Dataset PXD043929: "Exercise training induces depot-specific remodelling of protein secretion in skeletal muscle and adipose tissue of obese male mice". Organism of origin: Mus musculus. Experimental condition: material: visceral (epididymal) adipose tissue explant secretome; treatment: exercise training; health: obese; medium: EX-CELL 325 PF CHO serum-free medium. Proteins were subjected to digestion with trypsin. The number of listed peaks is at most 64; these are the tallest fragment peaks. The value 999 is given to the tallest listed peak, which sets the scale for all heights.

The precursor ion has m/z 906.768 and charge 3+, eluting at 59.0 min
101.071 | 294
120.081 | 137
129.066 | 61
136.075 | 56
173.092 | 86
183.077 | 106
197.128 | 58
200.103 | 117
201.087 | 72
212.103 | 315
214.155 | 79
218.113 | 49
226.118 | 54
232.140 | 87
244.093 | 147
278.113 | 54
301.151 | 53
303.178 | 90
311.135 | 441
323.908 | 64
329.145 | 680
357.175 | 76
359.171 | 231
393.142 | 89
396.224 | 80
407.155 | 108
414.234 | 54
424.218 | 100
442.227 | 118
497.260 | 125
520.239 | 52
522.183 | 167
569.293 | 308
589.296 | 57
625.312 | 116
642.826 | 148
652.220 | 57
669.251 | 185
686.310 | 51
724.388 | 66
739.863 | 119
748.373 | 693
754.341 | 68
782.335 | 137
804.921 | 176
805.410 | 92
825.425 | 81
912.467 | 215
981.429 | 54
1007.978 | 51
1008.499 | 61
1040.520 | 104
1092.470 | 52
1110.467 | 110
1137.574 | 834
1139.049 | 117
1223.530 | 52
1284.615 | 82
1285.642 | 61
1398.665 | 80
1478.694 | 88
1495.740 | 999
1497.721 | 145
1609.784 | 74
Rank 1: EAQIFDYNEIPNFPQSTVQGHAGR
Match probability: 99%
Next best: none close
Mods: none
Theoretical neutral mass: 2717.2834 Da
Observed mass: 2717.282 Da
Ion assignments:
101.071,immonium Q
120.081,immonium F
129.066,int. AG
136.075,immonium Y
173.092,a(2)
183.077,b(2)-H2O
200.103,int. AQ
201.087,b(2)
212.103,int. PN
226.118,int. PQ
232.140,y(2)
244.093,int. NE
278.113,int. YN
301.151,a(3)
303.178,y(3)
311.135,b(3)-H2O
329.145,b(3)
357.175,int. NEI
359.171,int. PNF
393.142,int. DYN
407.155,int. YNE
414.234,a(4)
424.218,b(4)-H2O
442.227,b(4)
497.260,y(5)
520.239,int. YNEI
522.183,int. DYNE
569.293,y(11)++
589.296,b(5)
625.312,y(6)
642.826,y(12)++
686.310,b(6)-H2O
724.388,y(7)
739.863,y(14)-NH3++
748.373,y(14)++
804.921,y(15)++
825.425,y(8)
912.467,y(9)
981.429,b(8)
1007.978,y(18)++
1040.520,y(10)
1092.470,b(9)-H2O
1110.467,b(9)
1137.574,y(11)
1139.049,y(20)++
1398.665,y(13)
1478.694,y(14)-NH3
1495.740,y(14)